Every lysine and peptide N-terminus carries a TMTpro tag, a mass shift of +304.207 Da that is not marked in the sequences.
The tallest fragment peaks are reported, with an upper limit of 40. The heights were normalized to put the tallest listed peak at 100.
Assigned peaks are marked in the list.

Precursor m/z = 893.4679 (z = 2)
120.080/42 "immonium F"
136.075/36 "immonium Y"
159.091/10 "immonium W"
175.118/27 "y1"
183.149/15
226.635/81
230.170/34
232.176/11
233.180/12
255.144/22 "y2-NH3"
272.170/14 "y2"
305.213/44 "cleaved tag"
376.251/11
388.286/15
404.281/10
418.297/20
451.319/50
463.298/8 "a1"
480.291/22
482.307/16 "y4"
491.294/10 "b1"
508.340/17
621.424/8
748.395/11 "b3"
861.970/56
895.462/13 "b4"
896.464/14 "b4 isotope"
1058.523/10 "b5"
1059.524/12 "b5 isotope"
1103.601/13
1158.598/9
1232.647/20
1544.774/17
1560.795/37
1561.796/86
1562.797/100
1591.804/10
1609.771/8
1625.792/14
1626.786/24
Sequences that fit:
1) WEQFYVM[Oxidation]PLPR - very high
Chemical formula: C79[13C]7H125N17[15N]2O20S | Theoretical neutral mass: 1784.9245 Da | Precursor error: -1.8 ppm | Matched intensity: 29% | Source protein: Titin (Ttn, A2ASS6) | Precursor neutral mass: 1784.921 Da | Order not fixed by the main ion series: E2-Q3, V6-M7, P8-L9

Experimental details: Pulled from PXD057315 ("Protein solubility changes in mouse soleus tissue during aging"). The sample analysed here came from Mus musculus. Sample conditions: run type: fraction series; material: soleus muscle; fraction: 30. Digestion was done with trypsin. Measured on Orbitrap Exploris 480 (HCD).